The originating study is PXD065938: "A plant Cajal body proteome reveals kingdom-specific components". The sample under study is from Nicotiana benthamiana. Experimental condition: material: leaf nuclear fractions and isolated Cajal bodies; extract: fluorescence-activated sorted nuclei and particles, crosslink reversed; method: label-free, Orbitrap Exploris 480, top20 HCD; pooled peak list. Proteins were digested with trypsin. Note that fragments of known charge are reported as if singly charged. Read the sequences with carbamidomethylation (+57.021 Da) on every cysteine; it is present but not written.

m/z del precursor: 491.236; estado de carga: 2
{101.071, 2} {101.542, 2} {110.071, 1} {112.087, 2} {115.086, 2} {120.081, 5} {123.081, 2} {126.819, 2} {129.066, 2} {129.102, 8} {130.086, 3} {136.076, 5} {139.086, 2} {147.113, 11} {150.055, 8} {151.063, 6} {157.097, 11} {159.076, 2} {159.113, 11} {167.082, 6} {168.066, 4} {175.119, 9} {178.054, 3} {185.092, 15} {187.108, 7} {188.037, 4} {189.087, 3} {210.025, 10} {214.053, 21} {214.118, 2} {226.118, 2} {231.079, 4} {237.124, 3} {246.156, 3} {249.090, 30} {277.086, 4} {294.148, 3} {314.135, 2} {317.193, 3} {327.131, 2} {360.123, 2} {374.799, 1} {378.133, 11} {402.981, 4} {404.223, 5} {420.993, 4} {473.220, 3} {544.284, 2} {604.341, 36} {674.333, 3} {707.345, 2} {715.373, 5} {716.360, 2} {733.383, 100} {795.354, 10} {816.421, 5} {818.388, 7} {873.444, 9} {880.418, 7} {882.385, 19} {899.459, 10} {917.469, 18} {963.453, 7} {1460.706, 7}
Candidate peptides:
- TM(+15.99)ELSSAAR (prob. 99%)
Modified residues: oxidation on M2
Molecular formula: C38H68N12O16S
Matched intensity: 49%
Bond coverage: 7 of 8
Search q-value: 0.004
Fragment ions: 112.087 R-NH3 immonium, 159.076 internal-SA, 175.119 y1, 185.092 b2-CH4SO, 231.079 b2-H2O, 237.124 y5-H2O++, 246.156 y2, 249.090 b2, 277.086 internal-M(+15.99)E, 314.135 b3-CH4SO, 317.193 y3, 360.123 b3-H2O, 378.133 b3, 404.223 y4, 604.341 y6, 715.373 y7-H2O, 716.360 y7-NH3, 733.383 y7, 816.421 y8-CH4SO, 880.418 y8